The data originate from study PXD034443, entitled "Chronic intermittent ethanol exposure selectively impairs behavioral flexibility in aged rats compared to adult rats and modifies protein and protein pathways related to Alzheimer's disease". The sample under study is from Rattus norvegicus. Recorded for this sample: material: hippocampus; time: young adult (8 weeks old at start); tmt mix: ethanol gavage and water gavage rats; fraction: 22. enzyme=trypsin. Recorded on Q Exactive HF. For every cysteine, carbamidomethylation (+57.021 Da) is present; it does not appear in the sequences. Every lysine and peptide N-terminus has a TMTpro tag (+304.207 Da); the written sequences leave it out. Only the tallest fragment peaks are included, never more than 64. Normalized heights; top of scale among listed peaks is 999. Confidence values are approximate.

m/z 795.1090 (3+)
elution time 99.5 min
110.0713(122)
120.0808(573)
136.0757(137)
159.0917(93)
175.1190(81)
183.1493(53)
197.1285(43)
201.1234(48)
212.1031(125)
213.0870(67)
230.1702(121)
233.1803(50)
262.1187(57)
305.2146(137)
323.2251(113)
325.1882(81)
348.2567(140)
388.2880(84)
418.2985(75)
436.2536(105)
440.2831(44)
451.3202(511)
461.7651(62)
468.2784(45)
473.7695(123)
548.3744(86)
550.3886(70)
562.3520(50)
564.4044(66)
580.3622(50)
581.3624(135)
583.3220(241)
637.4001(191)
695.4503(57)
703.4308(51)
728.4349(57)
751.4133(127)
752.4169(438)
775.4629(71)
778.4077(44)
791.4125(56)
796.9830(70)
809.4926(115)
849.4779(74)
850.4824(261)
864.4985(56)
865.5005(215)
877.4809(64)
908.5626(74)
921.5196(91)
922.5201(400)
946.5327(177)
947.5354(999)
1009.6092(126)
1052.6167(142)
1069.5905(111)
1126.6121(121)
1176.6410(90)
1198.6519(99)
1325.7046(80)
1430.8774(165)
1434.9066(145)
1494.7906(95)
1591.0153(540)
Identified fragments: 451.32 = y1 +K, 637.40 = y2 +W, 849.48 = y4 +PD, 946.53 = y5 +P, 473.77 = y5 2+, 436.25 = b1 +M, 583.32 = b2 +F, 751.41 = b4 +PA, 864.50 = b5 +L, 921.52 = b6 +G, 262.12 = internal-GFG, 120.08 = F immonium, 159.09 = W immonium, 305.21 = intact tag
Candidate peptides:
* MFPALGFGAQLPPDWK	0.99
PTMs: only the fixed ones | Monoisotopic mass: 2382.3055 Da | Error: -0.2 ppm | Protein match: Copine-2 (Cpne2, F1M1L9) | Protein positions: 357-372 | Taxon: Rattus norvegicus | Order taken from the database: P3-A4, F7-L11, P13-D14